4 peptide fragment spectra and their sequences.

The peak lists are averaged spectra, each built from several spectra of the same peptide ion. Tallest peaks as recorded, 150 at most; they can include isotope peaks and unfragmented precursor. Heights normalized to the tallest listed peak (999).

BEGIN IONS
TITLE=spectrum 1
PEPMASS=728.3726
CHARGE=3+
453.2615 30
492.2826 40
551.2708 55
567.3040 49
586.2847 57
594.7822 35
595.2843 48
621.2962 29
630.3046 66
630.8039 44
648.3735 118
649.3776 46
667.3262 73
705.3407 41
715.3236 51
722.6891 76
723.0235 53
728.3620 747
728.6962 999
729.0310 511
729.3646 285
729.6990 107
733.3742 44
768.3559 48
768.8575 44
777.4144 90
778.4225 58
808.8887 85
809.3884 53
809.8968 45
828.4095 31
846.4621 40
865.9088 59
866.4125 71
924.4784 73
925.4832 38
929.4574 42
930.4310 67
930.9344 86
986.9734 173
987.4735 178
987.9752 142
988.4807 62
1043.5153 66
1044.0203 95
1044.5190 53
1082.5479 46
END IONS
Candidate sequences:
* PLLENPWHNSAFEGVGFLR (0.99)
Calculated monoisotopic mass: 2182.0960 Da
Order not fixed by the main ion series: P6-W7, H8-N9, G14-V15, G16-R19
Fragment matches:
  728.6962 prec+++ iso1
  728.3620 prec+++
  729.0310 prec+++ iso2
  729.3646 prec+++ iso3
  987.4735 y17++ iso1
  986.9734 y17++
  987.9752 y17++ iso2
  648.3735 y6
  1044.0203 y18++ iso1
  777.4144 y7
  930.9344 y16++ iso1
  808.8887 y14++
  722.6891 prec-NH3+++
  667.3262 y12++
  924.4784 y8
  866.4125 y15++ iso1
  930.4310 y16++
  1043.5153 y18++
  630.3046 b11++
  988.4807 y17++ iso3
  865.9088 y15++
  778.4225 y7 iso1
  551.2708 b9++
  809.3884 y14++ iso1
  1044.5190 y18++ iso2
  723.0235 prec-NH3+++ iso1
  567.3040 b5
  595.2843 b10++ iso1
  768.3559 b13++
  1082.5479 y10
  649.3776 y6 iso1
  809.8968 y14++ iso2
  768.8575 b13++ iso1
  630.8039 b11++ iso1
  492.2826 y4
  925.4832 y8 iso1
  594.7822 b10++
  453.2615 b4
  621.2962 b11-H2O++

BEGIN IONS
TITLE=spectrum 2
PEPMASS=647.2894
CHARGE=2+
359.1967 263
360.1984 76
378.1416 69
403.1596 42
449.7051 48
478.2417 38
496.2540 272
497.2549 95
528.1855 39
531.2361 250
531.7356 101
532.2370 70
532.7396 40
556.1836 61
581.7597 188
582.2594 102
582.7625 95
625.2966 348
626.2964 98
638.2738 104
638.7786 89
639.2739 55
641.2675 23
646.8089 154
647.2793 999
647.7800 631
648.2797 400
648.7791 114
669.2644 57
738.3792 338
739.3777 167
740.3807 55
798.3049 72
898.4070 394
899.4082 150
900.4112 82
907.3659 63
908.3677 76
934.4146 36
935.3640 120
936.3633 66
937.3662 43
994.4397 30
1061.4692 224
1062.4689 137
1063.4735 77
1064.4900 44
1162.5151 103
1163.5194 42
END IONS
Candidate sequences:
* MTYC[Carbamidomethyl]LEHPSR (0.99)
Calculated monoisotopic mass: 1292.5642 Da
Order not fixed by the main ion series: P8-R10
Fragment matches:
  647.2793 prec++
  647.7800 prec++ iso1
  648.2797 prec++ iso2
  898.4070 y7
  625.2966 y5
  738.3792 y6
  496.2540 y4
  359.1967 y3
  531.2361 y8++
  1061.4692 y8
  581.7597 y9++
  739.3777 y6 iso1
  899.4082 y7 iso1
  1062.4689 y8 iso1
  935.3640 b7
  648.7791 prec++ iso3
  638.2738 prec-H2O++
  1162.5151 y9
  582.2594 y9++ iso1
  531.7356 y8++ iso1
  626.2964 y5 iso1
  582.7625 y9++ iso2
  497.2549 y4 iso1
  638.7786 prec-H2O++ iso1
  900.4112 y7 iso2
  1063.4735 y8 iso2
  360.1984 y3 iso1
  798.3049 b6
  532.2370 y8++ iso2
  378.1416 b3-H2O
  936.3633 b7 iso1
  907.3659 a7
  556.1836 b4
  669.2644 b5
  740.3807 y6 iso2
  639.2739 prec-H2O++ iso2
  449.7051 y7++
  1064.4900 y8 iso3
  937.3662 b7 iso2
  1163.5194 y9 iso1
  403.1596 C[Carbamidomethyl]LE internal
  532.7396 y8++ iso3
  528.1855 a4
  478.2417 y4-H2O
  641.2675 a5

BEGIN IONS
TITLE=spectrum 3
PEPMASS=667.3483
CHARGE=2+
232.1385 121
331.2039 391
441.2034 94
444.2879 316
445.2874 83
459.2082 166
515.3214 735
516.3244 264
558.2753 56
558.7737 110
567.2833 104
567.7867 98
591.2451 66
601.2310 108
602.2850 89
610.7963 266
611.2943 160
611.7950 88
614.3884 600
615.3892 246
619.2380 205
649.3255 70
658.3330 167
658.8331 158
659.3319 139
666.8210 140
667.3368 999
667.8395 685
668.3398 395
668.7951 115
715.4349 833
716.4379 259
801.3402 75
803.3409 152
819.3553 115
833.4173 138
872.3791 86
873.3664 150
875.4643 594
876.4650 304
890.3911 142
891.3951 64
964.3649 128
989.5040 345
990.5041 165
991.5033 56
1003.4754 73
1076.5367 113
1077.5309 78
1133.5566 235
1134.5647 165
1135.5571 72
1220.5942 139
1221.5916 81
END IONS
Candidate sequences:
* LSGSNC[Carbamidomethyl]TVAIVGR (0.99)
Calculated monoisotopic mass: 1332.6820 Da
Order not fixed by the main ion series: G12-R13
Fragment matches:
  667.3368 prec++
  715.4349 y7
  515.3214 y5
  667.8395 prec++ iso1
  614.3884 y6
  875.4643 y8
  668.3398 prec++ iso2
  331.2039 y3
  989.5040 y9
  444.2879 y4
  876.4650 y8 iso1
  610.7963 y12++
  516.3244 y5 iso1
  716.4379 y7 iso1
  615.3892 y6 iso1
  1133.5566 y11
  619.2380 b6
  658.3330 prec-H2O++
  459.2082 b5
  1134.5647 y11 iso1
  990.5041 y9 iso1
  611.2943 y12++ iso1
  658.8331 prec-H2O++ iso1
  873.3664 b9-NH3
  890.3911 b9
  1220.5942 y12
  659.3319 prec-H2O++ iso2
  232.1385 y2
  819.3553 b8
  1076.5367 y10
  558.7737 y11-NH3++
  601.2310 b6-H2O
  567.2833 y11++
  567.7867 y11++ iso1
  441.2034 b5-H2O
  602.2850 y12-NH3++
  611.7950 y12++ iso2
  872.3791 b9-H2O
  445.2874 y4 iso1
  1221.5916 y12 iso1
  1077.5309 y10 iso1
  801.3402 b8-H2O
  1003.4754 b10
  1135.5571 y11 iso2
  591.2451 a6
  891.3951 b9 iso1
  558.2753 y11-H2O++
  991.5033 y9 iso2

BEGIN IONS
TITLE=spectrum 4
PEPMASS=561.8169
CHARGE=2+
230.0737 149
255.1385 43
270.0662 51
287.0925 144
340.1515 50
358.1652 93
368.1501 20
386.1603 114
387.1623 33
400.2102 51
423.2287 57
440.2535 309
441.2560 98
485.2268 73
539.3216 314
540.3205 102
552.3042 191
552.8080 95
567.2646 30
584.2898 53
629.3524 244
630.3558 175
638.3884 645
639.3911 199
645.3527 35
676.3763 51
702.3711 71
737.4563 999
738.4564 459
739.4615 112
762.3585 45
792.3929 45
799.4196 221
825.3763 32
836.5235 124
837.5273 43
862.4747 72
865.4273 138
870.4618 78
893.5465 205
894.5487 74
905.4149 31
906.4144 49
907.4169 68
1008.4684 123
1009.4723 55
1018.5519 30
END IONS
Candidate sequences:
* NDGVVVVPAPR (0.99)
Calculated monoisotopic mass: 1121.6193 Da
Order not fixed by the main ion series: N1-D2, P8-R11
Fragment matches:
  737.4563 y7
  638.3884 y6
  738.4564 y7 iso1
  539.3216 y5
  440.2535 y4
  893.5465 y9
  639.3911 y6 iso1
  230.0737 b2
  287.0925 b3
  836.5235 y8
  386.1603 b4
  739.4615 y7 iso2
  540.3205 y5 iso1
  441.2560 y4 iso1
  358.1652 a4
  894.5487 y9 iso1
  485.2268 b5
  423.2287 y4-NH3
  584.2898 b6
  270.0662 b3-NH3
  255.1385 y2-NH3
  837.5273 y8 iso1
  387.1623 b4 iso1
  567.2646 b6-NH3
  368.1501 b4-H2O

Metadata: This one is from Zea mays. Peptides were fragmented with CID.